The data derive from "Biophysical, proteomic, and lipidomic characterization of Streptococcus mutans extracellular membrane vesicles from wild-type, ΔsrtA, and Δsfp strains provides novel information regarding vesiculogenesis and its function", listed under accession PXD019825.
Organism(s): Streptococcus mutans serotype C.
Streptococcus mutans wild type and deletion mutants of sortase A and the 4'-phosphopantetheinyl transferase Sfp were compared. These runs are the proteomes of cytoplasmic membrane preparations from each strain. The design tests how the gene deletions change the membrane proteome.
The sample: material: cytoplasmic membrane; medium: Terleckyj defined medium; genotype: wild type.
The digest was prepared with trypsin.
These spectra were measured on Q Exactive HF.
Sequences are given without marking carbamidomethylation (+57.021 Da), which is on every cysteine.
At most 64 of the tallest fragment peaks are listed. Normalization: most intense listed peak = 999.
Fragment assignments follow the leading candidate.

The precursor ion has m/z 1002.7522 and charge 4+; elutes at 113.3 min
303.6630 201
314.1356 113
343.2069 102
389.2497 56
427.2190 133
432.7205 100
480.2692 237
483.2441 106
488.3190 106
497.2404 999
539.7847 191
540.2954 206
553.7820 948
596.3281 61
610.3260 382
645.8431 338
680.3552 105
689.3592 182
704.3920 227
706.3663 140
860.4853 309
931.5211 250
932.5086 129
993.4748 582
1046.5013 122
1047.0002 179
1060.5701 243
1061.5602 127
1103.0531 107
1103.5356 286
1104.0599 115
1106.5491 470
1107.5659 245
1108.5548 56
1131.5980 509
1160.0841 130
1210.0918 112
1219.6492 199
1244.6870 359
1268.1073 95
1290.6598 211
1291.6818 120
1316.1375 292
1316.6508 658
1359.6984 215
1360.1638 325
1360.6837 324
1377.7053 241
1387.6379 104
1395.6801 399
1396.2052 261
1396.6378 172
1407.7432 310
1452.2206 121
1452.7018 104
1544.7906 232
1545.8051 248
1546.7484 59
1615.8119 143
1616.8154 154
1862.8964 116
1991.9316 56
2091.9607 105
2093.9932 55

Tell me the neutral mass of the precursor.
The calculation (m/z − 1.00728) × 4 returns 4006.980 Da.

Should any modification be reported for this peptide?
No, there is none to report.

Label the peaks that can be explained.
- 314.1356: internal PDT
- 343.2069: b3
- 389.2497: y3
- 427.2190: internal PDTL
- 432.7205: b8 2+
- 480.2692: b4
- 488.3190: y4
- 497.2404: b9 2+
- 553.7820: b10 2+
- 610.3260: b11 2+
- 645.8431: b12 2+
- 680.3552: b13-H2O 2+
- 689.3592: b13 2+
- 704.3920: y6
- 706.3663: b6
- 860.4853: y8
- 931.5211: y9
- 993.4748: b9
- 1046.5013: y19 2+
- 1047.0002: y19 2+ iso1
- 1060.5701: y10
- 1103.0531: y20 2+
- 1106.5491: b10
- 1131.5980: y11
- 1210.0918: y22 2+
- 1219.6492: b11
- 1244.6870: y12
- 1290.6598: b12
- 1316.1375: y24 2+
- 1359.6984: b13-H2O
- 1360.6837: b13-NH3
- 1377.7053: b13
- 1407.7432: y13
- 1544.7906: y14
- 1545.8051: y14 iso1
- 1615.8119: y15
- 1616.8154: y15 iso1
- 2091.9607: y19

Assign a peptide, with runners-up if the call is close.
SVRHPETGEIIASPDTLITEDMAHYIAEAGVSEVTIR
Confidence: confident
Competing matches: none close